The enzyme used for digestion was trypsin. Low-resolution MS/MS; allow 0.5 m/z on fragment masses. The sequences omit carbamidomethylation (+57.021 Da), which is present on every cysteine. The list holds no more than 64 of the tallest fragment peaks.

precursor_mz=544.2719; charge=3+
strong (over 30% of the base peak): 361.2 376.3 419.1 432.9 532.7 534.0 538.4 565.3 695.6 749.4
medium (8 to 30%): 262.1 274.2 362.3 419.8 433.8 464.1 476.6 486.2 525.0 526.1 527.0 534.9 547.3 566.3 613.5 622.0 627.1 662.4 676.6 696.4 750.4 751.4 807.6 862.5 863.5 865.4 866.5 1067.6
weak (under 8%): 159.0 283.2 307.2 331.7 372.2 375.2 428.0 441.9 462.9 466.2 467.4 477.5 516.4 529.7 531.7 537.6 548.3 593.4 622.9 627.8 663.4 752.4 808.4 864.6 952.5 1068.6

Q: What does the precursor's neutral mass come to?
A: Applying (m/z − 1.00728) × 3 yields 1629.794 Da.

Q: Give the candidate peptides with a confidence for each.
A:
  QLFGHWLSDWVSR [very strong, 99%]

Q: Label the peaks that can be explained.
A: 159.0 -> Imm-W; 262.1 -> y2; 274.2 -> y4^2; 331.7 -> y5^2; 361.2 -> y3; 372.2 -> b3-NH3; 375.2 -> y6^2; 376.3 -> b6-H2O^2; 432.9 -> b7-H2O^2; 441.9 -> b7^2; 464.1 -> y11^3; 525.0 -> y8^2; 534.0 -> b9-H2O^2; 538.4 -> precursor-H2O^3; 547.3 -> y4; 548.3 -> y4 isotope; 565.3 -> b5-H2O; 593.4 -> y9^2; 622.0 -> y10^2; 662.4 -> y5; 663.4 -> y5 isotope; 695.6 -> y11^2; 749.4 -> y6; 750.4 -> y6 isotope; 862.5 -> y7; 863.5 -> y7 isotope; 865.4 -> b7-NH3; 866.5 -> b7-NH3 isotope; 952.5 -> b8-NH3; 1067.6 -> b9-NH3; 1068.6 -> b9-NH3 isotope

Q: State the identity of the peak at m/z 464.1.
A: It is y11^3 at m/z 464.1: the last 11 residues (FGHWLSDWVSR), charge 3+.

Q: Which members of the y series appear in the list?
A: y2, y3, y4, y5, y6, y7, y8, y9, y10 and y11.

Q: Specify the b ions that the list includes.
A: b7.